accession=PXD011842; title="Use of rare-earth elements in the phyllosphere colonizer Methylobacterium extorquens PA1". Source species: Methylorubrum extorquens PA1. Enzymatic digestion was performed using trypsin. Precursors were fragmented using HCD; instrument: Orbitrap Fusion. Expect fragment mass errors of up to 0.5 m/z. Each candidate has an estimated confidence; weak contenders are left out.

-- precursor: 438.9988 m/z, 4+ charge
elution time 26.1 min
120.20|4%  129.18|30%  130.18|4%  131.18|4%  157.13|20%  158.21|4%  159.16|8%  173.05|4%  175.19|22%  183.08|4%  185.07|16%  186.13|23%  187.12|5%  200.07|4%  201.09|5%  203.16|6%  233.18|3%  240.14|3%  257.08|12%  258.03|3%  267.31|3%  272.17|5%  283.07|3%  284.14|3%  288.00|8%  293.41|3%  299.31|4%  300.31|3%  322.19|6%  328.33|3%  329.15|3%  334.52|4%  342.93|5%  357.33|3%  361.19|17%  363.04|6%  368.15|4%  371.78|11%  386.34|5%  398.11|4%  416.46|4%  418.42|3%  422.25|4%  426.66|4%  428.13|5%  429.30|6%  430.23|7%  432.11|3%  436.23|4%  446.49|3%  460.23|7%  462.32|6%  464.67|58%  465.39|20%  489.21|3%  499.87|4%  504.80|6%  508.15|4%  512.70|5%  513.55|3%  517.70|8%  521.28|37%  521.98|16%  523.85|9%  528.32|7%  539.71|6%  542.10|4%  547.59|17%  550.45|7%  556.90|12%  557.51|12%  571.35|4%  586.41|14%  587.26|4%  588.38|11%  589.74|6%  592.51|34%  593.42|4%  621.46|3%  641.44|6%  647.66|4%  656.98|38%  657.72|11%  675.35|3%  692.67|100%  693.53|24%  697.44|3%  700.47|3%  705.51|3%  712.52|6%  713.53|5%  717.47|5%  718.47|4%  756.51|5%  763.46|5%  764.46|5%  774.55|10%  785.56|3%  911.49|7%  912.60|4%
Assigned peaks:
y14++ 692.67
y9++ 464.67
y13++ 656.98
y10++ 521.28
y12++ 592.51
y1 175.19
a2 or y1-H2O 157.13
y17+++ 547.59
b2 185.07
y6 586.41
y11++ 556.90
y2-NH3 257.08
y7++ or y11+++ 371.78
y16+++ 523.85
b7 641.44
b8 712.52
y6 isotope 587.26
Candidate: LAGKAEAALGERPSGAVR (confident)
Modified residues: none
Formula: C74H129N25O24
Theoretical neutral mass: 1751.9642 Da
Precursor mass error: +1.1 ppm
Cleavages seen: 10 of 17
Source protein: Uncharacterized protein (TK0001_2953, A0A2N9AQB6)
Measured neutral mass: 1751.966 Da